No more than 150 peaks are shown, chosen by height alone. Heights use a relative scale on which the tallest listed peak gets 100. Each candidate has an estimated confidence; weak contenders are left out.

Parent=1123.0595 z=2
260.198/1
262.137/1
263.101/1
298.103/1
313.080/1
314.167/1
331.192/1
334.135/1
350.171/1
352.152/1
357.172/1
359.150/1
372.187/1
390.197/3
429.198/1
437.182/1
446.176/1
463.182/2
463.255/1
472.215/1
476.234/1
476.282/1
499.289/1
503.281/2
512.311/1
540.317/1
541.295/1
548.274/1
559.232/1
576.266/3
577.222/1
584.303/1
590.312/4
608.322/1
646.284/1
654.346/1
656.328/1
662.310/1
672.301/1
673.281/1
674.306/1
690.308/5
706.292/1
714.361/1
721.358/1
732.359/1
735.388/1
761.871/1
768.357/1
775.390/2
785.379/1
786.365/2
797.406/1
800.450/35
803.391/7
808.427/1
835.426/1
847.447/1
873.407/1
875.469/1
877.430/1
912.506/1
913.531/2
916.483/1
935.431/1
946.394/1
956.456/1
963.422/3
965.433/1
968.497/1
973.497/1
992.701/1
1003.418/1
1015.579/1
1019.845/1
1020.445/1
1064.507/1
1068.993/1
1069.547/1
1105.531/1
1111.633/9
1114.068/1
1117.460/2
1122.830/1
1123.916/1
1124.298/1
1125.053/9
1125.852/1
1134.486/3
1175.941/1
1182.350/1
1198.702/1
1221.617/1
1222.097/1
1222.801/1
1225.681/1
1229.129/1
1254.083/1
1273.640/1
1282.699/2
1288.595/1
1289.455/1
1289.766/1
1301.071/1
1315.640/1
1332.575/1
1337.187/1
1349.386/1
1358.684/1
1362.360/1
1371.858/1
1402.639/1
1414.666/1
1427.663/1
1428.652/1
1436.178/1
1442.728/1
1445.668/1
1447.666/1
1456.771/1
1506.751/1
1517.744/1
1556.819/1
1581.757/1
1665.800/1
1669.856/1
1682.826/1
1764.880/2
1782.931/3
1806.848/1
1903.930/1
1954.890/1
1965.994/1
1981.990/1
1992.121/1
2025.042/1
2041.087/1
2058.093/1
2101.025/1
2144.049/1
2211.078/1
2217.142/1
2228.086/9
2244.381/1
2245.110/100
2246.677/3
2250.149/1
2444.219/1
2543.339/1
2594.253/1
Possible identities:
1) FDAELNIC[+57.0215]GNPTLPLSIQDK, probability 99%
Mods: carbamidomethylation on C8
Elemental formula: C98H157N25O33S
Calculated mass: 2244.1096 Da
Mass error: -2.3 ppm
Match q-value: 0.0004
Source protein: DNA helicase B (Helb, Q6NVF4)
Position in protein: 656-675
Taxon: Mus musculus
Identified fragments: y2 (262.137) | b2 (263.101) | b3 (334.135) | y3-H2O (372.187) | y3 (390.197) | int DAEL (429.198) | b4 (463.182) | y4 (503.281) | a5 (548.274) | b5 (576.266) | y5 (590.312) | int PLSIQD (654.346) | a6 (662.310) | b6-H2O (672.301) | b6-NH3 (673.281) | b6 (690.308) | b7-H2O (785.379) | b7-NH3 (786.365) | y7 (800.450) | b7 (803.391) | y15++ (835.426) | y8 (913.531) | a8 (935.431) | b8-NH3 (946.394) | b8 (963.422) | b9-NH3 (1003.418) | b9 (1020.445) | y10 (1111.633) | b10-NH3 (1117.460) | b10 (1134.486) | y11 (1225.681) | y12 (1282.699) | b12 (1332.575) | b13-H2O (1427.663) | b13-NH3 (1428.652) | y13 (1442.728) | b13 (1445.668) | y15 (1669.856) | y16 (1782.931) | precursor (2245.110)

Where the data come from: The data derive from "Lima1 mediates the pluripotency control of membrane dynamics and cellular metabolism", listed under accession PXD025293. The origin of the sample is Mus musculus. Conditions of this sample: treatment: proximity-dependent biotinylation of Lima1 interactors; extract: anti-biotin antibody enrichment of biotinylated peptides. Enzyme: trypsin. Measured on timsTOF Pro. Fragment peaks have been charge-reduced to 1+ wherever their charge could be determined.